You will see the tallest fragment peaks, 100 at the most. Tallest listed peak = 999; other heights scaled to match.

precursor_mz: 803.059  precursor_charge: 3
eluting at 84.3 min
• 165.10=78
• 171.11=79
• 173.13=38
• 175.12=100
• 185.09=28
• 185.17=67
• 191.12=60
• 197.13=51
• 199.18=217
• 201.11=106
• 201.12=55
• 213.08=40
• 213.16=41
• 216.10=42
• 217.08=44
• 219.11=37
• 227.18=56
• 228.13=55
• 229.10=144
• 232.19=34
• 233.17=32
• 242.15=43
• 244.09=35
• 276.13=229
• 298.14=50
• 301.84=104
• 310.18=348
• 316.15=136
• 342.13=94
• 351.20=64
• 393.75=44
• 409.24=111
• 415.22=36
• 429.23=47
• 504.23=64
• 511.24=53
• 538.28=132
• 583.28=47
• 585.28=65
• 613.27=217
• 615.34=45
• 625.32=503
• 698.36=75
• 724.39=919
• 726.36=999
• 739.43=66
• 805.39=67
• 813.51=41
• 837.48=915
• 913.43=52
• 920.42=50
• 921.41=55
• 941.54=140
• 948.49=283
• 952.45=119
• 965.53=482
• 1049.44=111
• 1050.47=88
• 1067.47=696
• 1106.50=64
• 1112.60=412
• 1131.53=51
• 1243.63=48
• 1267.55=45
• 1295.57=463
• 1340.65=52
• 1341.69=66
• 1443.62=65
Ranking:
1. FAQEHLPEDPMFQLVSQ(deam)VYK [0.99]
Share of listed intensity explained: 78%
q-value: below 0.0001
Order not fixed by the main ion series: F1-A2, Q3-H5, P7-E8, Y19-K20
Peak assignments:
- b6, 726.36
- y6, 724.39
- y7, 837.48
- b9, 1067.47
- y5, 625.32
- y8, 965.53
- b11, 1295.57
- y9, 1112.60
- y2, 310.18
- y8-NH3, 948.49
- internal-FQ, 276.13
- b5, 613.27
- internal-PM, 229.10
- internal-VSQ(deam), 316.15
- y4, 538.28
- b8, 952.45
- y3, 409.24
- b2-H2O, 201.11
- internal-PED, 342.13
- a6, 698.36
- b7-H2O, 805.39
- internal-LV-CO, 185.17
- a5, 585.28
- a2, 191.12
- b5-H2O(2+), 298.14
- y10, 1243.63
- internal-LVSQ(deam), 429.23
- internal-SQ(deam), 217.08
- internal-QL, 242.15
- internal-LV, 213.16
- internal-DP, 213.08
- b2, 219.11
- internal-VSQ(deam)V, 415.22
- internal-DP-CO, 185.09

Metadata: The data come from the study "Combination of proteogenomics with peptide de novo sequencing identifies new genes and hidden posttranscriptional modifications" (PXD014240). The origin of the sample is Sordaria macrospora. Sample details: strain: R19027 (wild type); genotype: wild type; genome: PRJNA391581; material: mycelium; time: 7 days; medium: BMM liquid medium; method: trypsin digestion, pH 8. The enzyme used for digestion was trypsin.